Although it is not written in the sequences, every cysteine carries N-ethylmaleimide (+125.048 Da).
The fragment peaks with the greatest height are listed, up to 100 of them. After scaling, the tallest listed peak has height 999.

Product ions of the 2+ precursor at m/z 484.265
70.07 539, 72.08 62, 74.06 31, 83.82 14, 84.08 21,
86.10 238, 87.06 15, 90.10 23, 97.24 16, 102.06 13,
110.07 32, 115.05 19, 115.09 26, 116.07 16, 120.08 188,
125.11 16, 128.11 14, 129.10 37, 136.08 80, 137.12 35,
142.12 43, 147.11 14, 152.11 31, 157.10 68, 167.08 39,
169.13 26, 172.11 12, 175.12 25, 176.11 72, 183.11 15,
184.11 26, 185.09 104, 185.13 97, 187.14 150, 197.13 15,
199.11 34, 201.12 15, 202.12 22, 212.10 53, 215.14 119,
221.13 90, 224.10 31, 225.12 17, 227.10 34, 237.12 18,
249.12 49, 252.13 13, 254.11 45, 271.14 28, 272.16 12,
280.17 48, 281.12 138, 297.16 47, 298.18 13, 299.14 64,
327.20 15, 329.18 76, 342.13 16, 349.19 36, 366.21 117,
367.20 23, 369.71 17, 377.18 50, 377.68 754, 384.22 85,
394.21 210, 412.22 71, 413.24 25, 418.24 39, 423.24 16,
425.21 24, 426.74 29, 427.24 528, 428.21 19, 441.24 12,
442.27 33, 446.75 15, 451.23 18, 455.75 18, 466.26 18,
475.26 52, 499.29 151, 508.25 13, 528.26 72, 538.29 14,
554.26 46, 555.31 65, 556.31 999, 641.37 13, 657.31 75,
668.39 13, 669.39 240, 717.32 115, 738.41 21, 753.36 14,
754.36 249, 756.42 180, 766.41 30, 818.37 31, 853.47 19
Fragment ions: 70.07: immonium P | 86.10: immonium L/I | 87.06: a2 | 115.05: b2 | 157.10: internal-PS-CO | 167.08: internal-PS-H2O | 183.11: internal-SL-H2O | 184.11: a3 | 185.09: internal-PS | 185.13: y1 | 201.12: internal-SL | 212.10: b3 | 271.14: a4 | 272.16: y2 | 280.17: internal-PSL-H2O | 281.12: b4-H2O | 298.18: internal-PSL | 299.14: b4 | 329.18: y3 | 369.71: y8-H2O++ | 384.22: a5 | 394.21: b5-H2O | 412.22: b5 | 418.24: y9-H2O++ | 427.24: y9++ | 442.27: y4 | 446.75: y10-H2O++ | 451.23: b6-H2O | 455.75: y10++ | 475.26: precursor-H2O++ | 499.29: y5 | 508.25: b7-H2O | 556.31: y6 | 669.39: y7 | 738.41: y8-H2O | 756.42: y8 | 853.47: y9
Best hit: GGPSLGGIGSR[+10.0083]
Certainty: confident
Other possibilities: none
Modifications: a heavy SILAC label on R11
Molecular formula: C33[13C]6H68N10[15N]4O14
Monoisotopic mass: 966.5122 Da
Bond coverage: 10 of 10
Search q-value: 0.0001
Neutral mass: 966.515 Da
Order not fixed by the main ion series: none

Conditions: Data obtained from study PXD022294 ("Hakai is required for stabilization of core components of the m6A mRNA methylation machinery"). In terms of species, the sample is from Drosophila melanogaster. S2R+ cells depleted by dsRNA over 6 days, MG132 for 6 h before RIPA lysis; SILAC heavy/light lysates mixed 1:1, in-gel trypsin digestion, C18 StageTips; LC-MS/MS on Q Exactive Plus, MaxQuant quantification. enzyme=trypsin. Data were collected with HCD fragmentation on Q Exactive Plus.